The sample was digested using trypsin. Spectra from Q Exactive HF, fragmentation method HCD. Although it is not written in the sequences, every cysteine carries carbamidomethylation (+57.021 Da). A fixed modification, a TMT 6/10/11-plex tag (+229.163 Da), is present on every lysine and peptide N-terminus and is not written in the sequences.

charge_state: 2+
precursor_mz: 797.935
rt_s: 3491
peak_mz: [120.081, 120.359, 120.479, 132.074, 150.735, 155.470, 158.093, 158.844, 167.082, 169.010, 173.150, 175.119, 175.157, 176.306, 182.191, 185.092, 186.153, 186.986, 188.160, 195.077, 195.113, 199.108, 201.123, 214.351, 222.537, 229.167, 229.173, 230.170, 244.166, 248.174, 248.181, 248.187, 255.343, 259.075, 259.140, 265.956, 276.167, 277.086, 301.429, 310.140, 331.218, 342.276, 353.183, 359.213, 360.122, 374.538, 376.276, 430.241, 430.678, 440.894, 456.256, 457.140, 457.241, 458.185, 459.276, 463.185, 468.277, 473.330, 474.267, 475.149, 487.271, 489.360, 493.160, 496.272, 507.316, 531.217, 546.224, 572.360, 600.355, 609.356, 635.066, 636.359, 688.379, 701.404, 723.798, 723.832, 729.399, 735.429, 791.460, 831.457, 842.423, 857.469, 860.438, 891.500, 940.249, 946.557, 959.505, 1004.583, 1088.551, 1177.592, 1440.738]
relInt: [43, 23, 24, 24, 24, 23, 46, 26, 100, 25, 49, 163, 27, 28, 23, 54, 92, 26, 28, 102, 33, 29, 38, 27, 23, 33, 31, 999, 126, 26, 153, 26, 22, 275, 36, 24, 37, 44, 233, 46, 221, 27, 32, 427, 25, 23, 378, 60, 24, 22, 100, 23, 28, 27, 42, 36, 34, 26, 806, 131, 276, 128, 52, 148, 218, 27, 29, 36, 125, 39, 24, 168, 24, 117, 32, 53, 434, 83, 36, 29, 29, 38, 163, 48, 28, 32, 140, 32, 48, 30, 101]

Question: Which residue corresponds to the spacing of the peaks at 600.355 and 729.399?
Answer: A difference of 129.044 is observed; it matches glutamate (E), residue mass 129.043.

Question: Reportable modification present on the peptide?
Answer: No, there is none to report.

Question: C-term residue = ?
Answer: Residue: lysine (K).

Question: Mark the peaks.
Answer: y1+ 376.28, y2+ 507.32, y3+ 636.36, y4+ 735.43, b1+ 359.21, b2+ 487.27, b3+ 600.36, b4+ 729.40, b5+ 860.44, b6+ 959.51, b7+ 1088.55, b5-H2O+ 842.42, a1+ 331.22, a2+ 459.28, a3+ 572.36, a4+ 701.40, whole tag 230.17

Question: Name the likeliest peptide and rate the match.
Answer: EQLEMVEMK 99%

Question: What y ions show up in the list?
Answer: y1, y2, y3 and y4.

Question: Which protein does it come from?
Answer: Periaxin (Prx, O55103), residues 864 to 872.

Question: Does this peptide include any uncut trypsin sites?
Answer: There are none.

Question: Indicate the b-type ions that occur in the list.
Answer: b1, b2, b3, b4, b5, b6 and b7.